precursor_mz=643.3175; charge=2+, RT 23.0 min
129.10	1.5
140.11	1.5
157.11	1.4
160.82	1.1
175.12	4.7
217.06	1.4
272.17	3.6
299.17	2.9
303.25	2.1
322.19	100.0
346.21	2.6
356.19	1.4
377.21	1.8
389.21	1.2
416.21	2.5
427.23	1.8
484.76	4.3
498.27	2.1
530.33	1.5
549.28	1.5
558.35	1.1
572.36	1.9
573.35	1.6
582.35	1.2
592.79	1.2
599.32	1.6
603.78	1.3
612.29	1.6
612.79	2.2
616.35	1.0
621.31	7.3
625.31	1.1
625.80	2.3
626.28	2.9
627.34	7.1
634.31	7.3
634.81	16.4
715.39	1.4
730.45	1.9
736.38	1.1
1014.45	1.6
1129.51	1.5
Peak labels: 175.12 [y1]; 272.17 [y2]; 616.35 [y5]; 377.21 [y6(2+)]; 484.76 [y8(2+)]; 549.28 [y9(2+)]; 592.79 [y10(2+)]; 1014.45 [b9]; 157.11 [y1-18]; 498.27 [y4-17]; 599.32 [y5-17]; 736.38 [y6-17]; 634.31 [parent-18(2+)]; 634.81 [parent-17(2+)]
Peptide: TSETNHTSRPR
Certainty: high
Molecular formula: C50H84N20O20
Calculated mass: 1284.6171 Da
Bonds covered: 7 of 10
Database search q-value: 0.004
Species: Homo sapiens
Neutral mass: 1284.620 Da

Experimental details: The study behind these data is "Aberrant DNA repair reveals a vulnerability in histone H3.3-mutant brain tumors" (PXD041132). Species sampled: Homo sapiens. Experimental condition: strain: U2OS; material: cells (histone gel bands from total extract). Digested with trypsin. The measurements used Q Exactive HF as the mass spectrometer and HCD for fragmentation.